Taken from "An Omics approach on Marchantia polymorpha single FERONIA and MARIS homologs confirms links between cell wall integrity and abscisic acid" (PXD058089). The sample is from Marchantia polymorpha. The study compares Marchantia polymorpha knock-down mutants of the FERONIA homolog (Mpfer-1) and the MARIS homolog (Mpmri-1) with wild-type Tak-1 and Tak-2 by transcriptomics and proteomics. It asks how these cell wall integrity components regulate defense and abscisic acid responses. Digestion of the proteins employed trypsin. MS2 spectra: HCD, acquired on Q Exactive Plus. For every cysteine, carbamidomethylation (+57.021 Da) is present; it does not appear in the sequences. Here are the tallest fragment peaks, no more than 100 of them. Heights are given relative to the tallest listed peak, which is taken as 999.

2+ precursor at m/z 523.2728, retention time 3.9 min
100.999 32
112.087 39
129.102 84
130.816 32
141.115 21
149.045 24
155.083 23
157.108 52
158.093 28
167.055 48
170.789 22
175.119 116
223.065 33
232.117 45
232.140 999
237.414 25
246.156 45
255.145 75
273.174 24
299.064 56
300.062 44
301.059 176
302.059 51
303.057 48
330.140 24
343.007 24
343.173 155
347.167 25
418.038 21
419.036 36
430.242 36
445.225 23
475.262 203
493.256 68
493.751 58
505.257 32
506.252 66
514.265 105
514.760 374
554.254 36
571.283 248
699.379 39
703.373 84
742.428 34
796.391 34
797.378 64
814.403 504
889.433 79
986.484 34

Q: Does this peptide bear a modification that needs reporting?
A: No reportable modification.

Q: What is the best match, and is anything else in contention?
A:
  RADLDKDGR: 99%

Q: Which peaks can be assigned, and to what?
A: 112.087 (imm R-NH3); 157.108 (y1-H2O); 158.093 (y1-NH3); 175.119 (y1); 232.140 (y2); 330.140 (y3-NH3); 343.173 (b3); 347.167 (y3); 445.225 (y8^2); 475.262 (y4); 514.265 (prec-H2O^2); 514.760 (prec-NH3^2); 554.254 (b5-NH3); 571.283 (b5); 699.379 (b6); 703.373 (y6); 796.391 (b7-H2O); 797.378 (b7-NH3); 814.403 (b7); 889.433 (y8)

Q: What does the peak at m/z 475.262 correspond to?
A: The peak at m/z 475.262 is y4: the last 4 residues (KDGR), charge 1+.

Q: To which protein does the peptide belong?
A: Uncharacterized protein (AXG93_1864s1440, A0A176WRV2), residues 13 to 21; number of other genes with the same peptide: 1.

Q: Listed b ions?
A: b3, b5, b6 and b7.

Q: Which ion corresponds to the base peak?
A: Ion: y2. m/z: 232.140. Corresponds to the last 2 residues (GR), charge 1+.